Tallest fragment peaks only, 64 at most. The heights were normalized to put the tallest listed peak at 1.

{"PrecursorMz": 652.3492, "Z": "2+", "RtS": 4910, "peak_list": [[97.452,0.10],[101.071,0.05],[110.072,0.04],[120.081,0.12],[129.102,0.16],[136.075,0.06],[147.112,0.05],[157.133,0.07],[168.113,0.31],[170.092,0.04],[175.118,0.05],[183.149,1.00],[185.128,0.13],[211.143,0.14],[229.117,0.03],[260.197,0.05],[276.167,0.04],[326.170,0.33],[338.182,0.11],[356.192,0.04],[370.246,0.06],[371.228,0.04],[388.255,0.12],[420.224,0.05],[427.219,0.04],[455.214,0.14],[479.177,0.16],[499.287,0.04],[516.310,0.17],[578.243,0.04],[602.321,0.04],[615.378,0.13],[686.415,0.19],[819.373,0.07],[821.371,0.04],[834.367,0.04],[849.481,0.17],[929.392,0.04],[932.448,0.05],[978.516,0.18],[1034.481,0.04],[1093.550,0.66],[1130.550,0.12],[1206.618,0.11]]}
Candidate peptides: {"PIDEYAVQQLK": "99%"}
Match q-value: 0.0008
Measured neutral mass: 1302.684 Da
Specificity: one end was not made by the enzyme
Order not fixed by the main ion series: none
Labelled peaks:
a2	183.15
y9	1093.55
b3	326.17
y6	686.42
y8	978.52
y4	516.31
y7	849.48
int DEYA	479.18
y1-18	129.10
b4	455.21
b2	211.14
y5	615.38
y3	388.26
y10	1206.62
y3-18	370.25
imm. Y	136.08
imm. Q	101.07
y1	147.11
y2	260.20
a4	427.22
y4-17	499.29
int VQQ	356.19
y3-17	371.23
int ID	229.12

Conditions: Digest: trypsin. Instrument for these spectra: Q Exactive Plus.